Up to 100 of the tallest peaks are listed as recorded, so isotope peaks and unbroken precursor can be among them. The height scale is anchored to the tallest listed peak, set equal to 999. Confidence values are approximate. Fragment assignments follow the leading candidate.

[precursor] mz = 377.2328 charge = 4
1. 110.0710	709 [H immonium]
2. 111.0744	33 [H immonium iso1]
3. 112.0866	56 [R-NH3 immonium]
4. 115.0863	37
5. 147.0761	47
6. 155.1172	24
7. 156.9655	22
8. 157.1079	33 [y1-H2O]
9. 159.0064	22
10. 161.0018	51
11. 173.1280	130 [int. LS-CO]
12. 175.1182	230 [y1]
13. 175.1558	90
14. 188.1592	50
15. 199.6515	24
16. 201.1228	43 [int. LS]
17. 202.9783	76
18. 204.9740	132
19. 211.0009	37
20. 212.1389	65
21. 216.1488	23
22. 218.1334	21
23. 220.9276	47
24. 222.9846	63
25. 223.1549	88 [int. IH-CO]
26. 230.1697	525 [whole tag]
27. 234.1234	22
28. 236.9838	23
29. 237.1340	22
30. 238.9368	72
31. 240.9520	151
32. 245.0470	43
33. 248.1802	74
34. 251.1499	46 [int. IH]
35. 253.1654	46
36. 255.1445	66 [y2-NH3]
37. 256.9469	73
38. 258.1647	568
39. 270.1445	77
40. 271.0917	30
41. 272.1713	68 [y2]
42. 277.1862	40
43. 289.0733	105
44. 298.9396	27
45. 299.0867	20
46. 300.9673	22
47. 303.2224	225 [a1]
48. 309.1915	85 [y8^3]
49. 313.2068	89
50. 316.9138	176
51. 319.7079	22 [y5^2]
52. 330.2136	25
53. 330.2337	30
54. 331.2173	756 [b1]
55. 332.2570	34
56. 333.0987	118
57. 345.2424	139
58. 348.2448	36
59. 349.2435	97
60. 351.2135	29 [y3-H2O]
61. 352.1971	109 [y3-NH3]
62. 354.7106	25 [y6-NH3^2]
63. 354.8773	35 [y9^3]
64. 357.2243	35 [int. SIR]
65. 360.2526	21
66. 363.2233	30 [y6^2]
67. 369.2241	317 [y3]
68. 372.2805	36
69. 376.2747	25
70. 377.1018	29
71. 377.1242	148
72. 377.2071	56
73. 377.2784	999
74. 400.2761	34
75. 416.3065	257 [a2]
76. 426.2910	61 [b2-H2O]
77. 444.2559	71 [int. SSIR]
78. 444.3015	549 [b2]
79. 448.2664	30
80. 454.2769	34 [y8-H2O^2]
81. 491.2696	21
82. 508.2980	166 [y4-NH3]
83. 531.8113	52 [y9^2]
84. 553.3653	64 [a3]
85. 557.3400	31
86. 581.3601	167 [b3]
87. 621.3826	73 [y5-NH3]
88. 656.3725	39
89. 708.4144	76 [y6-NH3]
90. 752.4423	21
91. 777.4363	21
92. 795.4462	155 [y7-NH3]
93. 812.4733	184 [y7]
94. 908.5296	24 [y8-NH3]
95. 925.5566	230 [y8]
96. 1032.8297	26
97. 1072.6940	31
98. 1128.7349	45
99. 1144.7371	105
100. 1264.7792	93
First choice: [TMT6plex]-TIHLSSIRPPR
Est. probability: 0.99
Molecular formula: C64[13C]4H117N20[15N]O17 | Theoretical neutral mass: 1504.9041 Da | Intensity explained: 55% | Cleavages seen: 9 of 10 | From protein: Staphylococcal nuclease domain-containing protein 1 (Snd1, Q78PY7) | Residues: 367-377 | Neutral mass: 1504.902 Da | Residues whose order the peaks leave open: I7-R8

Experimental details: The sample material stems from Mus musculus. Sample conditions: strain: C57BL/6J; genotype: wild type. Protease used: trypsin. Acquisition instrument: Orbitrap Fusion Lumos.